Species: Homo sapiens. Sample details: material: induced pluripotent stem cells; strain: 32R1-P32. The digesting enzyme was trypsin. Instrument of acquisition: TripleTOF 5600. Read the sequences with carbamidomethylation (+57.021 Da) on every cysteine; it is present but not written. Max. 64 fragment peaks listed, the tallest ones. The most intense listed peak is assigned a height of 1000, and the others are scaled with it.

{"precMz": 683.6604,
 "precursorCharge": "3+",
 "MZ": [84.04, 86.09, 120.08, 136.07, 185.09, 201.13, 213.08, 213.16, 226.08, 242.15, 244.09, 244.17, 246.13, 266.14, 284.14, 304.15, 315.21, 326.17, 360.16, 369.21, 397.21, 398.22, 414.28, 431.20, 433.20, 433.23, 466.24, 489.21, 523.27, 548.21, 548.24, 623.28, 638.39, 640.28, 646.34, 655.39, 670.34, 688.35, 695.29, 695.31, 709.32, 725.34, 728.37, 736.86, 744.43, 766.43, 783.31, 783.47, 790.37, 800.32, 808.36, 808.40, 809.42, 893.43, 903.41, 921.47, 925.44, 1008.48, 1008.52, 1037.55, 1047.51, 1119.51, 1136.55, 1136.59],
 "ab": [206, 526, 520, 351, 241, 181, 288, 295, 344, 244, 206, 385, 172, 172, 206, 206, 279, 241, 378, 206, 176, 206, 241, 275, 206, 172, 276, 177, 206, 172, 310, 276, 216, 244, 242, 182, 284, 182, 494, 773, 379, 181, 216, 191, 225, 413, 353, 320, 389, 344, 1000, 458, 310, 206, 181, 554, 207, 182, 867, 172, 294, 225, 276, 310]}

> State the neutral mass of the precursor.
2047.959 Da, i.e. (m/z − 1.00728) × 3.

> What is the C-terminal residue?
R, that is, arginine.

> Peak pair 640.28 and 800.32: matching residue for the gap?
The residue mass of cysteine (C) with carbamidomethylation is 160.03, which matches the gap of 160.04.

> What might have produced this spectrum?
ENPDLACLQSIIFDEER
P(correct): 99%

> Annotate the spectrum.
Imm-E-H2O 84.04, Imm-L/I 86.09, Imm-F 120.08, b2-H2O 226.08, b2 244.09, internal-PDL 326.17, internal-CLQS 489.21, y4 548.24, b6 640.28, y5 695.31, b7-NH3 783.31, y6-H2O 790.37, b7 800.32, y7 921.47, y8 1008.48, y9-NH3 1119.51, y9 1136.55

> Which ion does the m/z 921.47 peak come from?
That's y7 at m/z 921.47, in other words the last 7 residues (IIFDEER), charge 1+.

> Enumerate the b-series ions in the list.
b2, b6 and b7.